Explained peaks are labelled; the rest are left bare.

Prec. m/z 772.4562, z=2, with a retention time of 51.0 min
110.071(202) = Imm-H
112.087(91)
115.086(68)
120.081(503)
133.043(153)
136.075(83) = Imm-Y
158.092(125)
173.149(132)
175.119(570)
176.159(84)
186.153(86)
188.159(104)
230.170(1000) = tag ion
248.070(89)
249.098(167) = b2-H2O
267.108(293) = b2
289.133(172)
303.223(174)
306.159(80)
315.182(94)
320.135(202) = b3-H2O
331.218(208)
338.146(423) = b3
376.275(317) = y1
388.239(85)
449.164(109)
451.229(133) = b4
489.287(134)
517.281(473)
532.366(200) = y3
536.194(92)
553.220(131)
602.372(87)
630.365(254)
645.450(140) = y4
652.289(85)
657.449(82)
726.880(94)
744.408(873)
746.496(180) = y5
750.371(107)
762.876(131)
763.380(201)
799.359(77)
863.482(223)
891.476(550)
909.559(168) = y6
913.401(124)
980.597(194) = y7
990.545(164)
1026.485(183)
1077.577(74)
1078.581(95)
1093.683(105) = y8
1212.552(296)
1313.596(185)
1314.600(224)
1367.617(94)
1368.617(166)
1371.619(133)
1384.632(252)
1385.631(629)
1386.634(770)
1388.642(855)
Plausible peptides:
1) EHALLAYTLGVK[TMT6plex]	99%
Molecular formula: C69[13C]4H119N16[15N]O19
Calculated mass: 1542.8973 Da
Explained intensity: 26%
Measured neutral mass: 1542.898 Da
Residues whose order the peaks leave open: E1-H2, G10-V11

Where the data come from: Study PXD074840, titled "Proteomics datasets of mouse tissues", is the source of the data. The sample under study is from Mus musculus. Cleaved with trypsin. The spectra come from Orbitrap Exploris 240, and fragmentation was by HCD.